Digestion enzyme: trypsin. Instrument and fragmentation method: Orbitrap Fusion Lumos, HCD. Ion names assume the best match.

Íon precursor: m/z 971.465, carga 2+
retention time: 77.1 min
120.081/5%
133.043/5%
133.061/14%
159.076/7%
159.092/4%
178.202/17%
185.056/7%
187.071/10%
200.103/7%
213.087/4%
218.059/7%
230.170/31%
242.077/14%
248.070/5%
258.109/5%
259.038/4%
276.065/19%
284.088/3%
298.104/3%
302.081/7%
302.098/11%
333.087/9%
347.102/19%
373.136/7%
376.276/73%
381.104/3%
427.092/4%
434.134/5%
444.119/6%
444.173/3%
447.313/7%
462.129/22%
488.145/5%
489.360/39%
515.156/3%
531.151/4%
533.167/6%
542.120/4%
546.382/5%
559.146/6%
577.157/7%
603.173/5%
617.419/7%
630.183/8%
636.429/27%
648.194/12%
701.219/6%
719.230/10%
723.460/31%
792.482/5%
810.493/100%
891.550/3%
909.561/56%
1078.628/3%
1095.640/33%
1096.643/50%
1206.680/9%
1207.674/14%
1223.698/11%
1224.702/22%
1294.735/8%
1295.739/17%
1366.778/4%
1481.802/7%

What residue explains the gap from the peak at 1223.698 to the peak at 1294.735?
It works out to 71.037, which fits alanine (A) (residue mass 71.037).

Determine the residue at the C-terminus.
Lysine, i.e. K.

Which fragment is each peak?
y1 at 376.276, y2 at 489.360, y3 at 636.429, y4 at 723.460, y5 at 810.493, y6 at 909.561, y7 at 1095.640, y8 at 1223.698, y9 at 1294.735, b2 at 276.065, b3 at 333.087, b4 at 462.129, b5 at 577.157, b6 at 648.194, b7 at 719.230, y5-H2O at 792.482, y6-H2O at 891.550, y8-NH3 at 1206.680, b4-H2O at 444.119, b5-H2O at 559.146, b6-H2O at 630.183, b7-H2O at 701.219, a2 at 248.070, a4 at 434.134, int(GE-CO) at 159.076, int(GE) at 187.071, int(AQ) at 200.103, int(C(cam)G) at 218.059, int(DAA) at 258.109, int(GED-H2O) at 284.088, int(GED) at 302.098, int(C(cam)GE) at 347.102, int(GEDA) at 373.136, immonium F at 120.081, immonium C(cam) at 133.043, immonium W at 159.092, tag ion at 230.170, y8-NH3 isotope at 1207.674

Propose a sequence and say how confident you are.
DC(cam)GEDAAQWVSSFLK(tmt)
ID confidence: 0.99

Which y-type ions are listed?
y1, y2, y3, y4, y5, y6, y7, y8 and y9.

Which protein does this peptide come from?
Mitochondrial amidoxime-reducing component 1 (Mtarc1, Q9CW42), residues 163 to 177.

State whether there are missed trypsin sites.
No.